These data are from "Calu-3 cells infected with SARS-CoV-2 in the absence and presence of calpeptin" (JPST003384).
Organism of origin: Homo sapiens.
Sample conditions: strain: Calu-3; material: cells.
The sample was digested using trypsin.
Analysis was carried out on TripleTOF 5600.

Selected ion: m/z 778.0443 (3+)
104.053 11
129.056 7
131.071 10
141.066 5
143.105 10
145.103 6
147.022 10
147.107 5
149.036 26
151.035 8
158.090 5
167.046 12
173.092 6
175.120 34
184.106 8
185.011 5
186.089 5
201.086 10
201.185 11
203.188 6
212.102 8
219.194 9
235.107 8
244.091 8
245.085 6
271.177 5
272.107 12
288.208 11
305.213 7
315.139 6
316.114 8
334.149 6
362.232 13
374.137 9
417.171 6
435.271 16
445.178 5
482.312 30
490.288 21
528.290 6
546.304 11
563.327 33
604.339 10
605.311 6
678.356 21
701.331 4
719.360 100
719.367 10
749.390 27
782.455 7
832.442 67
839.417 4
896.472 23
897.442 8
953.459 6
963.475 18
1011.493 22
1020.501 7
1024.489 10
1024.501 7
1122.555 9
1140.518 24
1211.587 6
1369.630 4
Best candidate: [iTRAQ8plex]-GQNDLMGTAEDFADQFLR, confident
Mods: an iTRAQ 8-plex tag on the N-terminus; Formula: C93[13C]7H154N27[15N]O34S; Monoisotopic mass: 2331.1108 Da; Precursor error: +0.1 ppm; Intensity explained: 62%; Cleavages seen: 17 of 17; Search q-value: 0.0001; Observed mass: 2331.111 Da; Order taken from the database: none
Peak labels: 104.053 = immonium M | 158.090 = y1-NH3 | 173.092 = TA internal | 175.120 = y1 | 201.086 = AE internal | 244.091 = DQ internal | 271.177 = y2-NH3 | 288.208 = y2 | 305.213 = whole tag | 316.114 = AED internal | 362.232 = b1 | 435.271 = y3 | 490.288 = b2 | 546.304 = y4-NH3 | 563.327 = y4 | 604.339 = b3 | 678.356 = y5 | 719.360 = b4 | 749.390 = y6 | 832.442 = b5 | 896.472 = y7 | 963.475 = b6 | 1011.493 = y8 | 1020.501 = b7 | 1140.518 = y9 | 1211.587 = y10 | 1369.630 = y12